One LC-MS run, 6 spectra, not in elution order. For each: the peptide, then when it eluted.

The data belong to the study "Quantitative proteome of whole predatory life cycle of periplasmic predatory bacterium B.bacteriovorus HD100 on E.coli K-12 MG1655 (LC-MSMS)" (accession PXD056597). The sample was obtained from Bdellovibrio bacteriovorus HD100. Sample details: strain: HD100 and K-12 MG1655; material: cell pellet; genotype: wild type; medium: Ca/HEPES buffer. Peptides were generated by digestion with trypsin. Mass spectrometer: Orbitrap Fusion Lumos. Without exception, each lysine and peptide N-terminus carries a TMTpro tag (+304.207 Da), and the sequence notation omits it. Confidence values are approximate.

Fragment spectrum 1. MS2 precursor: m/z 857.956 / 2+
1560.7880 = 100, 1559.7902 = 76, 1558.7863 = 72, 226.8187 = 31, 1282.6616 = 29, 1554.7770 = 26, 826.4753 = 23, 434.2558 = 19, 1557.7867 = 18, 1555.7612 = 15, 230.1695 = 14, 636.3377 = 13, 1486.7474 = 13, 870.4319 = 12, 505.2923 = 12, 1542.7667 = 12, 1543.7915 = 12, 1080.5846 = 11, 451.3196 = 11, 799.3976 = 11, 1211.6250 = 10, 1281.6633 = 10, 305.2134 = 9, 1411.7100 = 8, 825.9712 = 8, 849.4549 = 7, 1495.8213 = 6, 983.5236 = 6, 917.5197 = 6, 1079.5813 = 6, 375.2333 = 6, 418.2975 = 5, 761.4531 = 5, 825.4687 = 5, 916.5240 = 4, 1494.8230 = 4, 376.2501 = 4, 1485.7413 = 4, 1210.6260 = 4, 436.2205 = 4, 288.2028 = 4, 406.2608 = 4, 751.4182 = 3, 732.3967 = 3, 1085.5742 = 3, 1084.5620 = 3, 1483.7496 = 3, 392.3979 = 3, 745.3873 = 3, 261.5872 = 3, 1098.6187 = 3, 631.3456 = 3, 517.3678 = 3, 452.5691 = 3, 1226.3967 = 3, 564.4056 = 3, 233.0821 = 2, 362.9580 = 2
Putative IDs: {"EAMYALTQQSLR": "99%"}
Marked peaks: 288.2028 y(2); 305.2134 tag ion; 375.2333 y(3); 406.2608 a(1); 434.2558 b(1); 505.2923 b(2); 631.3456 y(5); 636.3377 b(3); 732.3967 y(6); 799.3976 b(4); 849.4549 precursor-NH3(2+); 870.4319 b(5); 916.5240 y(8); 983.5236 b(6); 1079.5813 y(9); 1084.5620 b(7); 1085.5742 b(7) M+1; 1210.6260 y(10); 1281.6633 y(11)
RT (min): 67.9

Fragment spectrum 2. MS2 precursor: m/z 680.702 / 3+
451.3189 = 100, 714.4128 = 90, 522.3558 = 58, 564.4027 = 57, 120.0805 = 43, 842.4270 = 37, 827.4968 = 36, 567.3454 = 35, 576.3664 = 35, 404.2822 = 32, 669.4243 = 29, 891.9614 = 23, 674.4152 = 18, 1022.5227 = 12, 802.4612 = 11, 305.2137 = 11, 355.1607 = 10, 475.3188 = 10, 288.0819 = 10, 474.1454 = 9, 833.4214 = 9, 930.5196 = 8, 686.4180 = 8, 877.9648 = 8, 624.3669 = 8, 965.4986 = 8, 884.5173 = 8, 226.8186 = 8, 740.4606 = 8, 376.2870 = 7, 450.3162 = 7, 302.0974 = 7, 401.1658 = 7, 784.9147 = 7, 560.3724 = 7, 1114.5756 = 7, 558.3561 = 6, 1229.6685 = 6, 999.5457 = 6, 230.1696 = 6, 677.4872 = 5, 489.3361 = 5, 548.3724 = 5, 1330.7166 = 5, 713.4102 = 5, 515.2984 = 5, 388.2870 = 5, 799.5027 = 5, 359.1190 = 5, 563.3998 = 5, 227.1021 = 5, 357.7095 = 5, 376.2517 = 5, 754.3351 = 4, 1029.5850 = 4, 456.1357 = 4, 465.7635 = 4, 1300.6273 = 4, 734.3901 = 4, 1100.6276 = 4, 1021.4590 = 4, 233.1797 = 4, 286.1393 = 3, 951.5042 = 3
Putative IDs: {"VYFIGDDADAFAK": "99%"}
Marked peaks: 120.0805 F immonium; 286.1393 IGD internal; 288.0819 GDD internal; 302.0974 DDA internal; 305.2137 tag ion; 359.1190 GDDA internal; 376.2870 a(1); 401.1658 IGDD internal; 404.2822 b(1); 451.3189 y(1); 522.3558 y(2); 567.3454 b(2); 669.4243 y(3); 686.4180 a(3); 714.4128 b(3); 740.4606 y(4); 799.5027 a(4); 827.4968 b(4); 884.5173 b(5); 999.5457 b(6); 1114.5756 b(7); 1300.6273 b(9)
Another precursor seems to contribute: VATPEQVAETHTDVFNILK, charge 4, m/z 680.88; its peaks: 475.3188 b(2); 564.4027 y(2); 576.3664 b(3); 677.4872 y(3); 802.4612 b(5); 930.5196 b(6); 1029.5850 b(7); 1100.6276 b(8); 1229.6685 b(9); 1330.7166 b(10)
RT (min): 83.2

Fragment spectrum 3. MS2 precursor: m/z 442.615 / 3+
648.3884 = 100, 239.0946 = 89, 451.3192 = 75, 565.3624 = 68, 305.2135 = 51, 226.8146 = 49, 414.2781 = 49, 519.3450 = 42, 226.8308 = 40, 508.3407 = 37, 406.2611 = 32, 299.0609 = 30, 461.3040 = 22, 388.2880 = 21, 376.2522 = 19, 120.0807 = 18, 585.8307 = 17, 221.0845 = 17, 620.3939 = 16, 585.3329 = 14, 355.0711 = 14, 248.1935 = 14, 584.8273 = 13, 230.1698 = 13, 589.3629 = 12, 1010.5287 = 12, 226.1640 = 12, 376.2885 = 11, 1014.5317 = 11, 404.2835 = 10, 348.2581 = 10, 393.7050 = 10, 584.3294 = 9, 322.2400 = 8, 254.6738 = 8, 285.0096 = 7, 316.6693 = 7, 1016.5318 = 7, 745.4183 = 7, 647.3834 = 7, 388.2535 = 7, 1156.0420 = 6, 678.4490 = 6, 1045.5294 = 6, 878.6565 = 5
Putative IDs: {"TLEGLGK": "90%"}
Marked peaks: 226.1640 y(1)(2+); 254.6738 y(2)(2+); 305.2135 tag ion; 406.2611 b(1); 451.3192 y(1); 508.3407 y(2); 519.3450 b(2); 620.3939 a(3); 648.3884 b(3); 678.4490 y(4)
RT (min): 59.1

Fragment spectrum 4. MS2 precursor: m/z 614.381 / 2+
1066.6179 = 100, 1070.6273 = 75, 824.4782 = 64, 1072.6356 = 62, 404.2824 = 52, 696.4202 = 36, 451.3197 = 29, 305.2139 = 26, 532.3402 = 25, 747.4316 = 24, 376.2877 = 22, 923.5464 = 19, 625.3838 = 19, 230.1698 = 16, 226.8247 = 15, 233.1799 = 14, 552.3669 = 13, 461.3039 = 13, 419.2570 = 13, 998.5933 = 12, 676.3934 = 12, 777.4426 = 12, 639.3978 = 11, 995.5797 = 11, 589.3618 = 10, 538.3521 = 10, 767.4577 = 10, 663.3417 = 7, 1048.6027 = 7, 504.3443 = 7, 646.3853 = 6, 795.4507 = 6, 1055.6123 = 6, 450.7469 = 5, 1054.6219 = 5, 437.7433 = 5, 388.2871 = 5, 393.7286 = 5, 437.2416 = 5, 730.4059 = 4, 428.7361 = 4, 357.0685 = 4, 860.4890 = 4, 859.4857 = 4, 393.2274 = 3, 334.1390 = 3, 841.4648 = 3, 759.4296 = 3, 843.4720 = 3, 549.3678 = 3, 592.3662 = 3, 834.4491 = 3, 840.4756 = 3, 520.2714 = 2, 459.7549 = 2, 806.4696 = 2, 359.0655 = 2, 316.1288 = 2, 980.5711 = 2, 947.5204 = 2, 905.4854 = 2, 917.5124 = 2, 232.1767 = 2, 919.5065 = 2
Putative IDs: {"VGAGSTK": "99%"}
Marked peaks: 305.2139 tag ion; 376.2877 a(1); 404.2824 b(1); 451.3197 y(1); 461.3039 b(2); 504.3443 a(3); 532.3402 b(3); 552.3669 y(2); 589.3618 b(4); 639.3978 y(3); 676.3934 b(5); 696.4202 y(4); 759.4296 b(6)-H2O; 767.4577 y(5); 777.4426 b(6); 806.4696 y(6)-H2O; 824.4782 y(6)
RT (min): 37.6

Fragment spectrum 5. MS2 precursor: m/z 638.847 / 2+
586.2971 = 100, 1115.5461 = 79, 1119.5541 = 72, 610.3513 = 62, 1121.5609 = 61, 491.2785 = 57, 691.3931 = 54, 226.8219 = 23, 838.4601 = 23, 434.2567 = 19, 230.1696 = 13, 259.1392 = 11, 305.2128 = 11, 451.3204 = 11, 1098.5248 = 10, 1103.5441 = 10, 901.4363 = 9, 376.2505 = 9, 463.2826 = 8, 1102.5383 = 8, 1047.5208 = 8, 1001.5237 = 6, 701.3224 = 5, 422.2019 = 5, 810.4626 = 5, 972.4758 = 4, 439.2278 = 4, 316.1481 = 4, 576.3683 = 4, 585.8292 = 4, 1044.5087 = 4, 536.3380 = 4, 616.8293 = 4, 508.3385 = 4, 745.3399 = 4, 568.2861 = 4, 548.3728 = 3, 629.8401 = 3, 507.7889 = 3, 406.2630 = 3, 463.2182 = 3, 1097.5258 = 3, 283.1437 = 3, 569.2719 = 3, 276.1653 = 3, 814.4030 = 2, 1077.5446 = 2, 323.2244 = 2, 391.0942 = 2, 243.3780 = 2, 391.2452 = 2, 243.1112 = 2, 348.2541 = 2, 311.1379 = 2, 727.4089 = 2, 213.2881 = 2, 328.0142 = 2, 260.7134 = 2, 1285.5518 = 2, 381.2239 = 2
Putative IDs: {"ASLDFYTR": "99%"}
Marked peaks: 259.1392 y(2)-NH3; 276.1653 y(2); 305.2128 tag ion; 316.1481 SLD internal; 348.2541 a(1); 376.2505 b(1); 422.2019 y(3)-NH3; 439.2278 y(3); 463.2182 SLDF internal; 463.2826 b(2); 548.3728 a(3); 568.2861 y(4)-H2O; 569.2719 y(4)-NH3; 576.3683 b(3); 586.2971 y(4); 629.8401 precursor-H2O(2+); 691.3931 b(4); 701.3224 y(5); 810.4626 a(5); 814.4030 y(6); 838.4601 b(5); 901.4363 y(7); 1001.5237 b(6)
RT (min): 61.8

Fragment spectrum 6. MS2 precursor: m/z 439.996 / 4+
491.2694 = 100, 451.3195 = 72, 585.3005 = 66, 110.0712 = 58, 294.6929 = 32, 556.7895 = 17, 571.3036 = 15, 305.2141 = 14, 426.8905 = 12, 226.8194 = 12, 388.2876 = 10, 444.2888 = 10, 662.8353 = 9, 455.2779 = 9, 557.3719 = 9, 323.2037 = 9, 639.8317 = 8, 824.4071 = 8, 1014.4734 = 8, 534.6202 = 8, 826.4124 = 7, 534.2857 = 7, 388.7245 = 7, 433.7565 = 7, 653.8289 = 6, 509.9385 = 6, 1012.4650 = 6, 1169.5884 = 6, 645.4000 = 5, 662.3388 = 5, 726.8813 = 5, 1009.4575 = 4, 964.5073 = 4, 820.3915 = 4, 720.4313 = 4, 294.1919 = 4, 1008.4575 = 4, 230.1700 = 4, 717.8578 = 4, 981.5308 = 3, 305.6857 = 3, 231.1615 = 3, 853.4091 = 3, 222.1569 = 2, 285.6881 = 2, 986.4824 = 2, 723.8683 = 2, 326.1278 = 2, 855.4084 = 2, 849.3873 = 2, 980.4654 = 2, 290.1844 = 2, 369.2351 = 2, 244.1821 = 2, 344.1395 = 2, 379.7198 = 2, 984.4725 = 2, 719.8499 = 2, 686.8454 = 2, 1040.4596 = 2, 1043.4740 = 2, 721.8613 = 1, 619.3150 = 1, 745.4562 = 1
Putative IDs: {"RLYEDMGHK": "99%"}
Marked peaks: 110.0712 H immonium; 231.1615 b(1)(2+); 294.6929 y(2)(2+); 305.2141 tag ion; 323.2037 y(3)(2+); 326.1278 MGH internal; 369.2351 b(3)(2+); 388.7245 y(4)(2+); 433.7565 b(4)(2+); 451.3195 y(1); 491.2694 b(5)(2+); 556.7895 b(6)(2+); 557.3719 b(2)-NH3; 585.3005 b(7)(2+); 639.8317 y(8)-H2O(2+); 645.4000 y(3); 653.8289 b(8)(2+); 720.4313 b(3)-NH3; 964.5073 b(5)-NH3; 981.5308 b(5); 1169.5884 b(7)
RT (min): 45.8